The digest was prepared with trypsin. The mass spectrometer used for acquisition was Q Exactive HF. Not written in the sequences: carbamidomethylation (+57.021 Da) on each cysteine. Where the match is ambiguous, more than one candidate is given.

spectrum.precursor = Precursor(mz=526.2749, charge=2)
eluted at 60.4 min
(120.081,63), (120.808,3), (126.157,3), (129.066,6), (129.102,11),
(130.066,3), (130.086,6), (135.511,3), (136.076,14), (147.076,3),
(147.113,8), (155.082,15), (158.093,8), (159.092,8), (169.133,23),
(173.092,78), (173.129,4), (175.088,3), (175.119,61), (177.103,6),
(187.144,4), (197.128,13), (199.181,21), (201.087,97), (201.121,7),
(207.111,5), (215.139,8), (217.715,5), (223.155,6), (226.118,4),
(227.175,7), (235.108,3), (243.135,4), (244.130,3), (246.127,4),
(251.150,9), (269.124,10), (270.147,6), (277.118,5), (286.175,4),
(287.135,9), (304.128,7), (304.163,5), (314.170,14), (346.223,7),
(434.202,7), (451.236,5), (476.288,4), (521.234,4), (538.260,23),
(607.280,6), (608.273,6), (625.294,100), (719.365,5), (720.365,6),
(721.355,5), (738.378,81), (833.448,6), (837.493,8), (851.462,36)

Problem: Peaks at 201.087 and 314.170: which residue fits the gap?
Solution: The gap amounts to 113.083; the matching residue is leucine or isoleucine (L/I) at residue mass 113.084.

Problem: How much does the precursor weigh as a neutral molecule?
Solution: Mass (neutral) 1050.535 Da, computed as (m/z − 1.00728) × 2.

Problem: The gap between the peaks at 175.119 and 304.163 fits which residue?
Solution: Peak-to-peak difference 129.044; matches glutamate (E), residue mass 129.043.

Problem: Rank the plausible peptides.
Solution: AEILSSFER
Certainty: 99%

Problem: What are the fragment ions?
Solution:
m/z 625.294: y5
m/z 201.087: b2
m/z 738.378: y6
m/z 173.092: a2
m/z 120.081: imm(F)
m/z 175.119: y1
m/z 851.462: y7
m/z 538.260: y4
m/z 199.181: int(IL-CO)
m/z 314.170: b3
m/z 287.135: y2-NH3
m/z 215.139: int(EI-CO)
m/z 158.093: y1-NH3
m/z 434.202: y3-NH3
m/z 227.175: int(IL)
m/z 607.280: y5-H2O
m/z 608.273: y5-NH3
m/z 720.365: y6-H2O
m/z 833.448: y7-H2O
m/z 721.355: y6-NH3
m/z 207.111: int(SF-CO)
m/z 304.163: y2
m/z 277.118: int(FE)
m/z 521.234: y4-NH3
m/z 286.175: a3
m/z 243.135: int(EI)
m/z 235.108: int(SF)

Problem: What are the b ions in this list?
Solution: b2 and b3.

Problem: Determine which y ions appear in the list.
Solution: y1, y2, y4, y5, y6 and y7.

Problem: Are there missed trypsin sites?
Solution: None were missed.